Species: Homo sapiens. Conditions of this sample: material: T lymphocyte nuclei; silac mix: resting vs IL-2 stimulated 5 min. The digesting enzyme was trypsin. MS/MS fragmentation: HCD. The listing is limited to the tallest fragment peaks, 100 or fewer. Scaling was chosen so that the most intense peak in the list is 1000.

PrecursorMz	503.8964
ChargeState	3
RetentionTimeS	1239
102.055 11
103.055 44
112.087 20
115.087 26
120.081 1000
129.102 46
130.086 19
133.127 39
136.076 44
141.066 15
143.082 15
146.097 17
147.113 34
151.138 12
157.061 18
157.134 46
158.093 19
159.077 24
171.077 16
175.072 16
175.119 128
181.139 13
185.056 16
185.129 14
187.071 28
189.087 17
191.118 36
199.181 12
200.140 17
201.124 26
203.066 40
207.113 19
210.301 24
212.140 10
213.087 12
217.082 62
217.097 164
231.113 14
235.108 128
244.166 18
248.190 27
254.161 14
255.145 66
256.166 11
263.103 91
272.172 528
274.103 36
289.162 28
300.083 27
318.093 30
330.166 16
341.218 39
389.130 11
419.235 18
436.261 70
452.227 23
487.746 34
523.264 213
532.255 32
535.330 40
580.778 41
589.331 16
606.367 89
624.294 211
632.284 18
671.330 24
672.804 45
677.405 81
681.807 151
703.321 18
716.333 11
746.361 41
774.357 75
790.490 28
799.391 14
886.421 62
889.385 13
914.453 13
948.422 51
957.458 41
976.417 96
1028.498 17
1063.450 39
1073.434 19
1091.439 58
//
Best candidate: FDSDAASQRMEPR
Estimated probability: 99%
Not ruled out: -
Elemental formula: C61H96N20O23S; Theoretical neutral mass: 1508.6678 Da; Error: -0.3 ppm; Cleavages seen: 9 of 12; Source protein: HLA class I histocompatibility antigen, A alpha chain (HLA-A, P04439); Taxon: Homo sapiens
Assignments:
102.055: E immonium
112.087: R-NH3 immonium
115.087: internal-AA-CO
120.081: F immonium
141.066: internal-AS-H2O
143.082: internal-AA
158.093: y1-NH3
159.077: internal-AS
175.072: internal-DS-CO
175.119: y1
185.056: internal-DS-H2O
187.071: internal-DA
203.066: internal-DS
235.108: a2
254.161: y2-H2O
255.145: y2-NH3
263.103: b2
272.172: y2
274.103: internal-SDA
300.083: internal-DSD-H2O
318.093: internal-DSD
389.130: internal-DSDA
452.227: y7^2
487.746: y8^2
523.264: y9^2
532.255: y4
580.778: y10^2
624.294: y11^2
671.330: y5-NH3
672.804: y12-H2O^2
681.807: y12^2
799.391: y6-NH3
886.421: y7-NH3
957.458: y8-NH3
1028.498: y9-NH3